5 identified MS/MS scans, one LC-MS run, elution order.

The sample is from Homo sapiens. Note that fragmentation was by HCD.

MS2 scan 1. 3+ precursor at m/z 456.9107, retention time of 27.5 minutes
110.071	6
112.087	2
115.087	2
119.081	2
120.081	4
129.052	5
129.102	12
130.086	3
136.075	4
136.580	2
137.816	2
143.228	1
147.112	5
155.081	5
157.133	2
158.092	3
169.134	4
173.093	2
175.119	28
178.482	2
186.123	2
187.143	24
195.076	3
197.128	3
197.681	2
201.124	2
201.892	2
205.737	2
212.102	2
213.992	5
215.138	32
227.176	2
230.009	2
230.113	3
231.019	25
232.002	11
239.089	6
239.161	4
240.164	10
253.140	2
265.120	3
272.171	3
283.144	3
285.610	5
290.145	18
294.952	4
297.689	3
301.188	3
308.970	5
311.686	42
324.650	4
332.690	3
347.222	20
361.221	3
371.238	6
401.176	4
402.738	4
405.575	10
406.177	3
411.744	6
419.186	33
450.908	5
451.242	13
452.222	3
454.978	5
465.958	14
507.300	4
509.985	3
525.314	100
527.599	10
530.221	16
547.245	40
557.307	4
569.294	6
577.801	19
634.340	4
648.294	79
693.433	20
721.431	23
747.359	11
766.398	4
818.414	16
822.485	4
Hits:
1. TLRPGPVTQEDR (prob. 99%)
Mods: none | Molecular formula: C57H97N19O20 | Calculated mass: 1367.7157 Da | Mass error: -4.0 ppm
Ions assigned:
* 112.087 = imm. R-NH3
* 155.081 = PG internal
* 158.092 = y1-NH3
* 175.119 = y1
* 186.123 = b3²⁺
* 187.143 = a2
* 197.128 = b2-H2O
* 201.124 = VT internal
* 212.102 = TQ-H2O internal
* 215.138 = b2
* 230.113 = TQ internal
* 265.120 = y4-H2O²⁺
* 290.145 = y2
* 311.686 = b6²⁺
* 324.650 = y5²⁺
* 361.221 = b7²⁺
* 371.238 = b3
* 401.176 = y3-H2O
* 402.738 = b8-H2O²⁺
* 411.744 = b8²⁺
* 419.186 = y3
* 450.908 = parent-H2O³⁺
* 507.300 = b5-H2O
* 525.314 = b5
* 530.221 = y4-NH3
* 547.245 = y4
* 577.801 = y10²⁺
* 634.340 = y11²⁺
* 648.294 = y5
* 721.431 = b7
* 747.359 = y6
* 822.485 = b8

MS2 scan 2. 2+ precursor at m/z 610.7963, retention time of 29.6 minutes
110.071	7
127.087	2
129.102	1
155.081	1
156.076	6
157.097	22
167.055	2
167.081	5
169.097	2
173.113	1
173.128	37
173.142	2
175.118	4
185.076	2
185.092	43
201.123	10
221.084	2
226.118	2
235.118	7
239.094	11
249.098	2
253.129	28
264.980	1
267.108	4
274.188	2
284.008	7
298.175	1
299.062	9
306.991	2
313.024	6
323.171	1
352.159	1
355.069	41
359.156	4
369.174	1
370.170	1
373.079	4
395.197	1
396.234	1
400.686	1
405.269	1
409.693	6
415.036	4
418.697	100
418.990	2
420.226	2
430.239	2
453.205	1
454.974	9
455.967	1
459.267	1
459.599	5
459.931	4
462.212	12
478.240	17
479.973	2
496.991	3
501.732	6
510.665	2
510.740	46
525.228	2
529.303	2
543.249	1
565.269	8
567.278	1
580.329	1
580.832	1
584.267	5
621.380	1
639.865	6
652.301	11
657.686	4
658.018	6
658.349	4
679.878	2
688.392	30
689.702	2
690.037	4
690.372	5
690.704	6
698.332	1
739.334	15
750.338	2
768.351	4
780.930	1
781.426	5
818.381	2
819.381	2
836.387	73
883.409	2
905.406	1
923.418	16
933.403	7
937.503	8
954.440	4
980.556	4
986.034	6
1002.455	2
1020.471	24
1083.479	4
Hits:
1. SLPSPSSSPQPH (prob. 99%)
Mods: none | Molecular formula: C52H81N15O19 | Calculated mass: 1219.5833 Da | Mass error: -4.3 ppm
Ions assigned:
* 110.071 = imm. H
* 156.076 = y1
* 157.097 = PS-CO internal
* 167.081 = PS-H2O internal
* 173.128 = a2
* 185.092 = PS internal
* 201.123 = b2
* 226.118 = PQ internal
* 235.118 = y2-H2O
* 253.129 = y2
* 298.175 = b3
* 323.171 = PQP internal
* 359.156 = SPSS internal
* 369.174 = PSPS internal
* 370.170 = y7²⁺
* 409.693 = y8-H2O²⁺
* 418.697 = y8²⁺
* 453.205 = y9-H2O²⁺
* 462.212 = y9²⁺
* 478.240 = y4
* 501.732 = y10-H2O²⁺
* 510.740 = y10²⁺
* 565.269 = y5
* 567.278 = y11²⁺
* 584.267 = PSSSPQ internal
* 652.301 = y6
* 739.334 = y7
* 818.381 = y8-H2O
* 819.381 = y8-H2O 13C
* 836.387 = y8
* 905.406 = y9-H2O
* 923.418 = y9
* 1002.455 = y10-H2O
* 1020.471 = y10

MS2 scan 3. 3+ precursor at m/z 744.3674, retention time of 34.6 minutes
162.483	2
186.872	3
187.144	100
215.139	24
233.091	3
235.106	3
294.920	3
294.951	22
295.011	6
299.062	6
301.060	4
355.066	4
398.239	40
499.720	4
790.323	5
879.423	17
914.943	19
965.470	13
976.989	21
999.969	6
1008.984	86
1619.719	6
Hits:
1. TISTASVRPAQEEQSM[+15.9949]TPPGK (prob. 90%)
Mods: oxidation on M16 | Molecular formula: C92H155N27O35S | Calculated mass: 2230.0900 Da | Mass error: -4.3 ppm
Ions assigned:
* 187.144 = a2
* 215.139 = b2
* 398.239 = y4
* 879.423 = y16²⁺
* 914.943 = y17²⁺
* 965.470 = y18²⁺
* 976.989 = y19-CH4SO²⁺
* 1008.984 = y19²⁺

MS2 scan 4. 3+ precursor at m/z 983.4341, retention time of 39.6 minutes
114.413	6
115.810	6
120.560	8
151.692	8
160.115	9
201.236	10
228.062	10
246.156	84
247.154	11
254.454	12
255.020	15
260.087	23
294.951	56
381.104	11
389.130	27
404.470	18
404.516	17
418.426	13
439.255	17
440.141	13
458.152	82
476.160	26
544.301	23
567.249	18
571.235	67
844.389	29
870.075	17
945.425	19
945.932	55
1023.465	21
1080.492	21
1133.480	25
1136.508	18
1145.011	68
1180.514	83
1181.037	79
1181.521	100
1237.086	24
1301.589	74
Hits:
1. [+42.0106]-SSDGSLAENGVMAEEKPAPQMNGSTGDAR (prob. 90%)
Mods: acetylation on the N-terminus | Molecular formula: C117H190N36O49S2 | Calculated mass: 2947.2924 Da | Mass error: -4.0 ppm
Ions assigned:
* 246.156 = y2
* 260.087 = SDG internal
* 389.130 = b4
* 458.152 = b5-H2O
* 476.160 = b5
* 567.249 = y11²⁺
* 571.235 = b6-H2O
* 844.389 = y16²⁺
* 945.425 = y18²⁺
* 1023.465 = y20²⁺
* 1080.492 = y21²⁺
* 1133.480 = y11
* 1136.508 = y22-NH3²⁺
* 1145.011 = y22²⁺
* 1180.514 = y23²⁺
* 1237.086 = y24²⁺
* 1301.589 = y13

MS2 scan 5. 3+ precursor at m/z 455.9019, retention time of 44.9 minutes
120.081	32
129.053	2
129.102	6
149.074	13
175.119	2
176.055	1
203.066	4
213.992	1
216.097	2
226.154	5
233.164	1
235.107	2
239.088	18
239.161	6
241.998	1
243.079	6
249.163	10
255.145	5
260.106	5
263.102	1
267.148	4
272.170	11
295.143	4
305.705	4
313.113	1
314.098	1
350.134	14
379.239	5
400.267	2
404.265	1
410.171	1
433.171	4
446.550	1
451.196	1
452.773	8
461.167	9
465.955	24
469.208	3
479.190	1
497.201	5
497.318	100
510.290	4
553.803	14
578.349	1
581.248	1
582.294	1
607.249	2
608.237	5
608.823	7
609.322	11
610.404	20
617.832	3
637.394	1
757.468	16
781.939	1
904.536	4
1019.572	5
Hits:
1. MQSDFFLPKPR (prob. 99%)
Mods: none | Molecular formula: C63H96N16O16S | Calculated mass: 1364.6911 Da | Mass error: -5.3 ppm
Ions assigned:
* 120.081 = imm. F
* 175.119 = y1
* 203.066 = SD internal
* 216.097 = QS internal
* 226.154 = PK internal
* 235.107 = DF-CO internal
* 243.079 = b2-NH3
* 249.163 = y4²⁺
* 255.145 = y2-NH3
* 260.106 = b2
* 263.102 = DF internal
* 267.148 = FF-CO internal
* 272.170 = y2
* 295.143 = FF internal
* 305.705 = y5²⁺
* 350.134 = SDF internal
* 379.239 = y6²⁺
* 400.267 = y3
* 410.171 = DFF internal
* 452.773 = y7²⁺
* 497.201 = SDFF internal
* 497.318 = y4
* 510.290 = y8²⁺
* 553.803 = y9²⁺
* 608.823 = y10-H2O²⁺
* 609.322 = y10-NH3²⁺
* 610.404 = y5
* 617.832 = y10²⁺
* 757.468 = y6
* 904.536 = y7
* 1019.572 = y8